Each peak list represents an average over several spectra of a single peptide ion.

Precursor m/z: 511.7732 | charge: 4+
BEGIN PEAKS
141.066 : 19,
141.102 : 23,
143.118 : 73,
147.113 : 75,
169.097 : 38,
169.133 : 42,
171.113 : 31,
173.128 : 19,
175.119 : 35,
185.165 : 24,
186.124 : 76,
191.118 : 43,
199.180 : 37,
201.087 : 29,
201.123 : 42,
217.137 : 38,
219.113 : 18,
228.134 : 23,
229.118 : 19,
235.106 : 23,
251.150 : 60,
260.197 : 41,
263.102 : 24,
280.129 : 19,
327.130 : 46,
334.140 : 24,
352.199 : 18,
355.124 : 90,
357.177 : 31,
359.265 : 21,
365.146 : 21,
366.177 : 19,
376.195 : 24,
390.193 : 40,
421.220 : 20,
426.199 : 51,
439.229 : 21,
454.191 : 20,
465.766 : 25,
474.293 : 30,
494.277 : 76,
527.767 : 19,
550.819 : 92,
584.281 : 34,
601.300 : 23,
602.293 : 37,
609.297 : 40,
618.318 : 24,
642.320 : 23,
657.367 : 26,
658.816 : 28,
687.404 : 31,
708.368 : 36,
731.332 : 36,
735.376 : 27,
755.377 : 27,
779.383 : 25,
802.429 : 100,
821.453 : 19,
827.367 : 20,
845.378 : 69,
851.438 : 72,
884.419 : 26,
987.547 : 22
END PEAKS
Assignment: IHTSYENVLGKN[Deamidated]NVDVIK (high, 95%)
Formula: C90H146N24O30
Intensity explained: 44%
Bonds covered: 15 of 17
Source protein: Glutathione reductase (gor, P06715)
Fragment matches:
143.118 LG-CO internal
147.113 y1
171.113 LG internal
186.124 GK internal
251.150 b2
260.197 y2
352.199 b3
359.265 y3
421.220 b4-H2O
439.229 b4
465.766 y8++
474.293 y4
494.277 y9++
550.819 y10++
584.281 b5-H2O
602.293 b5
687.404 y6
731.332 b6
802.429 y7
827.367 b7-H2O
845.378 b7
987.547 y9

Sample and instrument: Sample origin: Escherichia coli. Precursor fragmentation: HCD.